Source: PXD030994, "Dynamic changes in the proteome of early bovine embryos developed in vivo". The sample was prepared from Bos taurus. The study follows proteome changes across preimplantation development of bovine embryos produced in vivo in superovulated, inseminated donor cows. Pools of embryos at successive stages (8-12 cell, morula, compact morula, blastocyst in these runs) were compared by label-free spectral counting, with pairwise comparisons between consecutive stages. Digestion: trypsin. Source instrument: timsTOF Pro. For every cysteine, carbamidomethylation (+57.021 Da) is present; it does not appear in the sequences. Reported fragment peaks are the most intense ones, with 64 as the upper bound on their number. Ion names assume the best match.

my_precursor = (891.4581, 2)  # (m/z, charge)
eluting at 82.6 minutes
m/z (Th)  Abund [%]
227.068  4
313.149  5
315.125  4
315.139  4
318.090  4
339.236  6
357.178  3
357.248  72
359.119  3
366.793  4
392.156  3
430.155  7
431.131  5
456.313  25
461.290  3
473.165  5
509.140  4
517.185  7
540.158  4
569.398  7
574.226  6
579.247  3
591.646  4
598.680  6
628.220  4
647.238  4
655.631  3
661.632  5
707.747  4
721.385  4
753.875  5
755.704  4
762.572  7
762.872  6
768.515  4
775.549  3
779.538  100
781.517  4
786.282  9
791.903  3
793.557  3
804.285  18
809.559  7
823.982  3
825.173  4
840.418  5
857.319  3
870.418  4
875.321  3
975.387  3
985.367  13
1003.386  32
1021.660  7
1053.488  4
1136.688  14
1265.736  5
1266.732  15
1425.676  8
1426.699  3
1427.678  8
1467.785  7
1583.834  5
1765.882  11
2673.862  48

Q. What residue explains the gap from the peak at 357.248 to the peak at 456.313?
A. The distance between the peaks is 99.065, which fits the residue mass of valine (V), 99.068.

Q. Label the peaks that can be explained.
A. 357.248 = y3 +PLK | 456.313 = y4 +V | 569.398 = y5 +L | 779.538 = y7 +PL | 1021.660 = y9 +EI | 1136.688 = y10 +D | 1265.736 = y11 +E | 1467.785 = y13 +DS | 791.903 = y14^2 +D | 315.125 = b3 +AQD | 430.155 = b4 +D | 517.185 = b5 +S | 1003.386 = b9 | 1425.676 = b13 | 339.236 = y3-H2O | 628.220 = b6-H2O | 985.367 = b9-H2O | 975.387 = a9 | 318.090 = int(DDS) | 359.119 = int(QDD)

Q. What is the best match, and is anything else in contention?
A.
1. AQDDSEDEIPLLVPLK: 99%

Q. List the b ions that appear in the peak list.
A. b3, b4, b5, b9 and b13.

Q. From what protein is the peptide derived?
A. Ribosomal L1 domain-containing protein 1 (RSL1D1, A4FV97), residues 350 to 365 (not unique: other genes encoding it, 1).

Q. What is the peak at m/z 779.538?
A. Ion: y7. m/z: 779.538. Corresponds to the last 7 residues (PLLVPLK), charge 1+.